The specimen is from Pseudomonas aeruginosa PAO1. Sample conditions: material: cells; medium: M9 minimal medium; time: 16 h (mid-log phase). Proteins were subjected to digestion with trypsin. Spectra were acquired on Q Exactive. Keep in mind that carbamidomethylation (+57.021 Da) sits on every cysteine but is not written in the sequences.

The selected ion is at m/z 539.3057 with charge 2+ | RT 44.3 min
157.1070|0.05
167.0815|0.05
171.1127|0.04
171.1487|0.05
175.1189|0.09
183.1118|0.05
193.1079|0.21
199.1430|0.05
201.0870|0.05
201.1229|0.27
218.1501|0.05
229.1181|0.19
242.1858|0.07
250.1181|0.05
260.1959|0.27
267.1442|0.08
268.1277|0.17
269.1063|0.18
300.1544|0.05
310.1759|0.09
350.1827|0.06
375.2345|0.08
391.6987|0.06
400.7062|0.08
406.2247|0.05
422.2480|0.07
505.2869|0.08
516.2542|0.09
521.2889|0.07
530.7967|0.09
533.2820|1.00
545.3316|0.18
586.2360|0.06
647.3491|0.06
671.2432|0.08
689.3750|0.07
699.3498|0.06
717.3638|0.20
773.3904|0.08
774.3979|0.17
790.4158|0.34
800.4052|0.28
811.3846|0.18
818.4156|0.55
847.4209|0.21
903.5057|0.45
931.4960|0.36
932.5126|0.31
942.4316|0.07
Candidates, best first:
#1 RTFQPSTLK (0.98)
Calculated mass: 1076.5978 Da
Bond coverage: 4 of 8
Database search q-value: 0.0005
From protein: Large ribosomal subunit protein bL34 (rpmH, P29436)
Protein positions: 3-11
Measured neutral mass: 1076.597 Da
Fragment matches: 242.1858 is y2-18 | 260.1959 is y2 | 267.1442 is b4(2+) | 350.1827 is b6-18(2+) | 400.7062 is b7-18(2+) | 505.2869 is a4 | 516.2542 is b4-17 | 530.7967 is prec-17(2+) | 533.2820 is b4 | 545.3316 is y5 | 689.3750 is a6 | 699.3498 is b6-18 | 717.3638 is b6 | 790.4158 is a7 | 800.4052 is b7-18 | 818.4156 is b7 | 903.5057 is a8 | 931.4960 is b8